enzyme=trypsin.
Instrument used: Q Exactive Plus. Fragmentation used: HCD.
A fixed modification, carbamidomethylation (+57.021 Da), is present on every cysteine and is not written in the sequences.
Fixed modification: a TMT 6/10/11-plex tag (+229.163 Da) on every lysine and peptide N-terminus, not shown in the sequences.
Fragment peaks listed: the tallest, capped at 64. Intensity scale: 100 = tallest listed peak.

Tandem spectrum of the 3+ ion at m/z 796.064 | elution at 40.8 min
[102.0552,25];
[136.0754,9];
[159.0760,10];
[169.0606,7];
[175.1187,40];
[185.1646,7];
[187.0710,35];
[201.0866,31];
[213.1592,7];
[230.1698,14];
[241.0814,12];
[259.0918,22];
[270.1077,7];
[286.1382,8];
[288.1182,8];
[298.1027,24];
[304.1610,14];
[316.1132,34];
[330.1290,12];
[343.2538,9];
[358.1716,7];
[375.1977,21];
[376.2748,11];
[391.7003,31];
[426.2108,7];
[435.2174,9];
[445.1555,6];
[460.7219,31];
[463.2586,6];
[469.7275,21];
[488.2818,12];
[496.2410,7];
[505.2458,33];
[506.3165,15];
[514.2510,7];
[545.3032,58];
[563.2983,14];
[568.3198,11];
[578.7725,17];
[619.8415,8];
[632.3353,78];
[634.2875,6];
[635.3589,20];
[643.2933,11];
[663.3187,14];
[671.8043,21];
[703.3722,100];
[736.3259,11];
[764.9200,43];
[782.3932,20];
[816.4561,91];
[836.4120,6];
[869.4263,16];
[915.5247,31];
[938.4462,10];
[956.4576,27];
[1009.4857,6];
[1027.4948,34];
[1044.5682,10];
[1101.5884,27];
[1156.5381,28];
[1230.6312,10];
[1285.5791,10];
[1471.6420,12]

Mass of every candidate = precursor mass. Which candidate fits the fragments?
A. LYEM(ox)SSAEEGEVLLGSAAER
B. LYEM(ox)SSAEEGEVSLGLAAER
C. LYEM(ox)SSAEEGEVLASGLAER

C fits best.

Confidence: 99%
Assignments:
703.3722	y(7)
816.4561	y(8)
632.3353	y(6)
545.3032	y(5)
175.1187	y(1)
187.0710	internal EG
1027.4948	b(7)
316.1132	internal EEG
201.0866	internal AE
915.5247	y(9)
1156.5381	b(8)
956.4576	b(6)
1101.5884	y(11)
102.0552	E immonium
298.1027	internal EEG-H2O
259.0918	internal EE
375.1977	y(3)
635.3589	b(3)
782.3932	b(4)
869.4263	b(5)
506.3165	b(2)
304.1610	y(2)
230.1698	whole tag
241.0814	internal EE-H2O
488.2818	y(4)
1471.6420	b(11)
330.1290	internal AEE
1285.5791	b(9)
159.0760	internal SA
938.4462	b(6)-H2O
1230.6312	y(12)
1044.5682	y(10)
136.0754	Y immonium
343.2538	b(1)
286.1382	internal GEV
288.1182	internal SAE
169.0606	internal EG-H2O
185.1646	internal VL-CO
213.1592	internal VL
270.1077	internal SAE-H2O
358.1716	y(3)-NH3
445.1555	internal EEGE
1009.4857	b(7)-H2O